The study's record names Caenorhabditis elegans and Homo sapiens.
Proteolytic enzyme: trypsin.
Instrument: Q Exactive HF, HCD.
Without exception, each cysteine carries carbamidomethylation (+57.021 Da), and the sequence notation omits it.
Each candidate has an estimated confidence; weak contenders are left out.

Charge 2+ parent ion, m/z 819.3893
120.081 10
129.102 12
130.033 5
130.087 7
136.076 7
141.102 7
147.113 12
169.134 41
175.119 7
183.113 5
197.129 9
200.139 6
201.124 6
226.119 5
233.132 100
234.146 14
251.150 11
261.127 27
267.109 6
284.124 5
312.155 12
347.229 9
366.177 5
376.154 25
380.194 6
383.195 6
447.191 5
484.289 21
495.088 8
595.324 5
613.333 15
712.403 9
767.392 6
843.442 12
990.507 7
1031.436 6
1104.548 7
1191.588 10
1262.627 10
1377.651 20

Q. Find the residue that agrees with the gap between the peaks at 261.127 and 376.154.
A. The distance between the peaks is 115.027, which fits the residue mass of aspartate (D), 115.027.

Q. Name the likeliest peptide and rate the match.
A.
1) M[Oxidation]IDASNFMVEHLSK (prob. 0.99)

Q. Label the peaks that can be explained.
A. {"120.081": "imm(F)", "129.102": "y1-H2O", "130.087": "y1-NH3", "147.113": "y1", "183.113": "int(LS-H2O)", "197.129": "b2-CH4SO", "201.124": "int(LS)", "233.132": "a2", "234.146": "y2", "251.150": "int(HL)", "261.127": "b2", "267.109": "int(EH)", "312.155": "b3-CH4SO", "347.229": "y3", "366.177": "int(VEH)", "376.154": "b3", "380.194": "int(EHL)", "383.195": "b4-CH4SO", "447.191": "b4", "484.289": "y4", "595.324": "y5-H2O", "613.333": "y5", "712.403": "y6", "843.442": "y7", "990.507": "y8", "1104.548": "y9", "1191.588": "y10", "1262.627": "y11", "1377.651": "y12"}

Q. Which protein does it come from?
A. Mitochondrial import inner membrane translocase subunit Tim8 (ddp-1, Q9N408, Caenorhabditis elegans), residues 64 to 77.